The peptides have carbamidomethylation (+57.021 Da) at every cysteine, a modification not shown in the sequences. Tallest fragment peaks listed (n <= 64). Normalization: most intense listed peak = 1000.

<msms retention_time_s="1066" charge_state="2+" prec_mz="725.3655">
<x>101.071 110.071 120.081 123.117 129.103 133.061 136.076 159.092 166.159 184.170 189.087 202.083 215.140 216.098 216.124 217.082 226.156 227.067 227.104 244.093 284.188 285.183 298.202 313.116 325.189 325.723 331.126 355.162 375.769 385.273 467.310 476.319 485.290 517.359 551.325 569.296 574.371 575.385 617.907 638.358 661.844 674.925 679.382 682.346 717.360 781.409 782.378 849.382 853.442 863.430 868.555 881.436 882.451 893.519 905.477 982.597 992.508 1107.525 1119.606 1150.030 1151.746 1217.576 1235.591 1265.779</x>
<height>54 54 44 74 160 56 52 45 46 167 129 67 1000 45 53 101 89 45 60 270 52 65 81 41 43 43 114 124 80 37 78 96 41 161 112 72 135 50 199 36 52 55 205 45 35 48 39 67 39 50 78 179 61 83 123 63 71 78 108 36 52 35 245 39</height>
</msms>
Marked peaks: 215.140 [y(2)], 244.093 [b(2)], 1235.591 [b(11)], 679.382 [int PKVPEQ], 881.436 [b(8)], 355.162 [int PEQ], 331.126 [b(3)], 1119.606 [y(10)], 893.519 [y(8)], 1107.525 [b(10)], 569.296 [y(5)], 101.071 [immonium Q], 863.430 [b(8)-H2O], 216.098 [a(2)], 227.067 [b(2)-NH3], 325.189 [y(3)-H2O], 313.116 [b(3)-H2O], 853.442 [a(8)], 782.378 [b(7)], 1217.576 [b(11)-H2O]
Proposed sequence: DQSPEPKVPEQPV
Match probability: 99%
Formula: C63H100N16O23; Theoretical neutral mass: 1448.7147 Da; Bonds covered: 7 of 12; Source protein: A-kinase anchor protein 3 (AKAP3, O75969); Position in protein: 610-622; Species: Homo sapiens; Peptide ends: one end was not made by the enzyme

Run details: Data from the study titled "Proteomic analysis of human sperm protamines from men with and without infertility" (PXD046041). Taxon: Homo sapiens. Hypotonic sperm lysis, reduction/alkylation, HCl acid extraction and TCA precipitation of protamines; SDS-PAGE protamine 1/2 bands digested with trypsin, chymotrypsin or elastase; nanoLC C18 30 min gradient, Orbitrap Fusion Lumos data-dependent MS/MS. Recorded for this sample: material: sperm; extract: acid-extracted protamines, gel bands of protamine 1 and 2. Peptides were generated by digestion with trypsin. Instrument for these spectra: Orbitrap Fusion Lumos.